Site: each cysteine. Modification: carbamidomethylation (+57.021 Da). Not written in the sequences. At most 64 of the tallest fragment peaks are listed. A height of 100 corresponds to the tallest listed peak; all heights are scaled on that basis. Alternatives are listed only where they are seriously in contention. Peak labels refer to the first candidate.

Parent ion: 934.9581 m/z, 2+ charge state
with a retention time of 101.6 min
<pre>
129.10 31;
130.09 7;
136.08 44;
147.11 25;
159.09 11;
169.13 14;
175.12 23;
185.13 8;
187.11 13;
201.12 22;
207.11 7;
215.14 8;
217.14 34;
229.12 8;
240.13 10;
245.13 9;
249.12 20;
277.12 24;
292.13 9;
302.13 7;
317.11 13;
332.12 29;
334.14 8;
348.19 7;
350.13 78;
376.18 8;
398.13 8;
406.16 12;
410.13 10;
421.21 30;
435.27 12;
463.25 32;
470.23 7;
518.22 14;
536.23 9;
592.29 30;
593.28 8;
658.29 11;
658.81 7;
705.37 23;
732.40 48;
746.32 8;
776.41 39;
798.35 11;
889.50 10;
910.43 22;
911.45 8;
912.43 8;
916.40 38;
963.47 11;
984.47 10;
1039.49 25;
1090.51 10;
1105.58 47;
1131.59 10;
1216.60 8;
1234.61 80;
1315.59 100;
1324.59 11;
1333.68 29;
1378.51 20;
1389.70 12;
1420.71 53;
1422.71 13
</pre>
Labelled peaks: y1-H2O (129.10), y1-NH3 (130.09), y1 (147.11), LA internal (185.13), VS internal (187.11), VE-CO internal (201.12), a2 (207.11), VE internal (229.12), SDV internal (302.13), b3-H2O (332.12), b3 (350.13), y4 (463.25), b5-H2O (518.22), b5 (536.23), y5 (592.29), y6 (705.37), y7 (776.41), y8 (889.50), y10 (1105.58), y11-H2O (1216.60), y11 (1234.61), y12 (1333.68), y13 (1420.71)
Sequence: FSDVSVESELALESQTK (high)
Precursor error: -1.8 ppm; Bonds covered: 11 of 16; Protein: DNA-directed RNA polymerase I subunit RPA49 (POLR1E, Q9GZS1); Residues: 113-129; Taxon: Homo sapiens; Measured neutral mass: 1867.902 Da

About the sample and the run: The sample under study is from Homo sapiens. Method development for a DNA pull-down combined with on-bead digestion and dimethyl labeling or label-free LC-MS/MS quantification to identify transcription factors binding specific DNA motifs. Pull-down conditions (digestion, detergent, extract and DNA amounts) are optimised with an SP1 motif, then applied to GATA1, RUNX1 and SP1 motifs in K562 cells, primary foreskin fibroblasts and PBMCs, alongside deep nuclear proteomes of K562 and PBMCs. Experimental condition: strain: K562; treatment: none (nuclear proteome); extract: nuclear extract, FASP digest; method: label-free, SAX fractionation; fraction: SAX pH 3. These are HCD spectra.